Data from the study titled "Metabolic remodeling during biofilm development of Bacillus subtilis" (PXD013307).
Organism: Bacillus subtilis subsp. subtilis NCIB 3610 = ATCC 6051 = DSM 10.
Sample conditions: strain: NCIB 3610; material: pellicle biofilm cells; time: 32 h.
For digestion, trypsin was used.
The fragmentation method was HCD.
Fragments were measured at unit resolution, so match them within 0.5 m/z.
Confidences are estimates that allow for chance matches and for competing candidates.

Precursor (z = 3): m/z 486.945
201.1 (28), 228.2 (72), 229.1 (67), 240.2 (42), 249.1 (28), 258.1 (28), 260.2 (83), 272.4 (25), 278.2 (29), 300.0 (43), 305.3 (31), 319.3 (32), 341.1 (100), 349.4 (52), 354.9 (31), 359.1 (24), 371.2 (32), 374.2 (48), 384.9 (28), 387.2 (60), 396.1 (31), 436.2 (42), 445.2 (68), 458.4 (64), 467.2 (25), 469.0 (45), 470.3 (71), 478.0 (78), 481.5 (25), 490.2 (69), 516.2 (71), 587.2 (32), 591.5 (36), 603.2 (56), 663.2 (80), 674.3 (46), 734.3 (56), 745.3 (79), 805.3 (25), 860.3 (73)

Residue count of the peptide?
The peptide has 14 residues.

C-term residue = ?
Lysine, symbol K.

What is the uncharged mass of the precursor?
1457.813 Da, the result of (m/z minus 1.00728) times 3.

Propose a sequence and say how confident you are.
KRQLQAAGGISAMK
How sure: confident

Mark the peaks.
278.2 (y2); 436.2 (y4); 663.2 (y7); 734.3 (y8); 805.3 (y9); 467.2 (y10^2); 371.2 (b11^3); 591.5 (b12^2); 359.1 (y8-NH3^2 or y8-H2O^2)

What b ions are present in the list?
b11 and b12.

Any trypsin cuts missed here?
The peptide has 2, after K1 and R2.

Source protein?
Cell division protein FtsZ (ftsZ, P17865), residues 142 to 155.

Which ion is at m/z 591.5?
The peak at m/z 591.5 comes from b12^2, that is, the first 12 residues (KRQLQAAGGISA), charge 2+.